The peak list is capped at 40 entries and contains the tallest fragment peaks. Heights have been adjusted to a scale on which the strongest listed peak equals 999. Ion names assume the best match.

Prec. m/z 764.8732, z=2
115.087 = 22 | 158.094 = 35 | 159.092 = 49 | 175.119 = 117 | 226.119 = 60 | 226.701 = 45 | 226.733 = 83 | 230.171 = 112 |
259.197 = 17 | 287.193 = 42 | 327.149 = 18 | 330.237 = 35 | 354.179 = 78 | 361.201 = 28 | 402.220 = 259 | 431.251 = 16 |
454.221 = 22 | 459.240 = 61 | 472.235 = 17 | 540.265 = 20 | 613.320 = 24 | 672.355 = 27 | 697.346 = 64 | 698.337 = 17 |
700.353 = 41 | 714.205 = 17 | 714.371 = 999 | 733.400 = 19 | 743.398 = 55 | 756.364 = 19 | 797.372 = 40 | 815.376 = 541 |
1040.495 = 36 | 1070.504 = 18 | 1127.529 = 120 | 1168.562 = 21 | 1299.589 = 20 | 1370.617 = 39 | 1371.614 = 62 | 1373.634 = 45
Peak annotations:
714.371,y5
815.376,b7
402.220,b2
1127.529,y10
175.119,y1
230.171,tag ion
354.179,PQQ internal
697.346,y5-NH3
459.240,b3
226.119,PQ internal
159.092,immonium W
287.193,b1
700.353,b6
797.372,b7-H2O
1040.495,b9
158.094,y1-NH3
361.201,y2
672.355,a6
613.320,b5
1168.562,b10
540.265,PQQW internal
756.364,prec-NH3++
1070.504,y9
259.197,a1
472.235,y3-NH3
431.251,a3
Candidate sequences:
- [TMT6plex]-GDGPGSDPQQWR [highly likely, 90%]
Modifications: a TMT 6/10/11-plex tag on the N-terminus
Chemical formula: C62[13C]4H98N19[15N]O22
Precursor error: +3.2 ppm
Share of listed intensity explained: 85%
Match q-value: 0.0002

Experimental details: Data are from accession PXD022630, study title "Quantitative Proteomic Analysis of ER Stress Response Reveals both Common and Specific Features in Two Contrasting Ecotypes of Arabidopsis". Source species: Arabidopsis thaliana. Sample details: material: whole seedlings. The proteins underwent trypsin digestion. The instrument was Q Exactive, and the fragmentation method was HCD.